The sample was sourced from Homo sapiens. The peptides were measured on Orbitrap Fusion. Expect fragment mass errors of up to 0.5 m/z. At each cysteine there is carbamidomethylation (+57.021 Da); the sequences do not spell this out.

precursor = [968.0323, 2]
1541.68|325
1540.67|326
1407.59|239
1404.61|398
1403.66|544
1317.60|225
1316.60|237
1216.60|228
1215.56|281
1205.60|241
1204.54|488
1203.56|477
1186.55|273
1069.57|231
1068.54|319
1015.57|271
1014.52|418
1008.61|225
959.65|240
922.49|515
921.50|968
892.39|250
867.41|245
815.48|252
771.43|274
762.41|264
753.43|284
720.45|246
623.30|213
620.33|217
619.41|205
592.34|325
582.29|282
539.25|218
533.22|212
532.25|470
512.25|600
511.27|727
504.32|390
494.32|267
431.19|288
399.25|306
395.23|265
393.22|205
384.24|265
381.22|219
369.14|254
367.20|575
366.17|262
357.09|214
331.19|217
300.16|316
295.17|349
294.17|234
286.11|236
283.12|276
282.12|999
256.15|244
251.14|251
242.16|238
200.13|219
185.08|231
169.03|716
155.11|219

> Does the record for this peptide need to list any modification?
Yes. What should be reported: a heavy SILAC label on K18.

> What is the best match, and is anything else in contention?
PALLHSTFFPALQGAQTK[Label:13C(6)15N(2)]
Posterior probability: 99%
Competing matches: none in contention

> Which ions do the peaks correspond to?
155.11 -> y1 | 169.03 -> b2 | 256.15 -> y2 | 282.12 -> b3 | 366.17 -> y3-H2O | 367.20 -> a4 or y3-NH3 | 384.24 -> y3 | 395.23 -> b4 | 504.32 -> a5 | 512.25 -> y5 | 532.25 -> b5 | 533.22 -> b5 iso1 | 619.41 -> b6 | 623.30 -> y6-NH3 | 720.45 -> b7 | 753.43 -> y7 | 867.41 -> b8 | 921.50 -> y9 | 922.49 -> y9 iso1 | 1014.52 -> b9 | 1015.57 -> b9 iso1 | 1068.54 -> y10 | 1069.57 -> y10 iso1 | 1215.56 -> y11 | 1216.60 -> y11 iso1 | 1316.60 -> y12 | 1317.60 -> y12 iso1 | 1403.66 -> y13 | 1404.61 -> y13 iso1 | 1540.67 -> y14 | 1541.68 -> y14 iso1